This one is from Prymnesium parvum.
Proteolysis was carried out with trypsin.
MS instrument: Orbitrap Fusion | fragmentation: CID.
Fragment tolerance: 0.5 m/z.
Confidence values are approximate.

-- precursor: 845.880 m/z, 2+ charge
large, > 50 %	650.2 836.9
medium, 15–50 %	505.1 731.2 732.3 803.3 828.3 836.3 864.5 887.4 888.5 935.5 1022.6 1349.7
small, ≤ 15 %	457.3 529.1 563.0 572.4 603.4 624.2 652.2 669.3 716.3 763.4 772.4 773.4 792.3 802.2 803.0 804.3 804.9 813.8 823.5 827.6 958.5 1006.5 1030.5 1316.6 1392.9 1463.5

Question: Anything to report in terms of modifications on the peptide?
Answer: Yes, it carries oxidation on M3 and oxidation on M4.

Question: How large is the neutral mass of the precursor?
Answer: 1689.745 Da, i.e. (m/z − 1.00728) × 2.

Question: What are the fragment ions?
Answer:
650.2,y_5
763.4,y_6 +L
864.5,y_7 +T
935.5,y_8 +A
1022.6,y_9 +S
1316.6,y_11 +M(ox)F
732.3,y_12++ +M(ox)
669.3,b_5
652.2,b_5-NH3
836.9,p-H2O++

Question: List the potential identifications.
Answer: QVM(ox)M(ox)FSATLSQEMR - high, 99%

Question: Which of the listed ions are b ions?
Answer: b5.

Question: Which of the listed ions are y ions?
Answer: y5, y6, y7, y8, y9, y11 and y12.

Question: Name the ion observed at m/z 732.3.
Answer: The signal at m/z 732.3 is annotated y_12++: the last 12 residues (MMFSATLSQEMR), charge 2+.

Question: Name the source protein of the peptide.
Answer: RNA helicase (AB1Y20_005435, A0AB34J456), residues 218 to 231.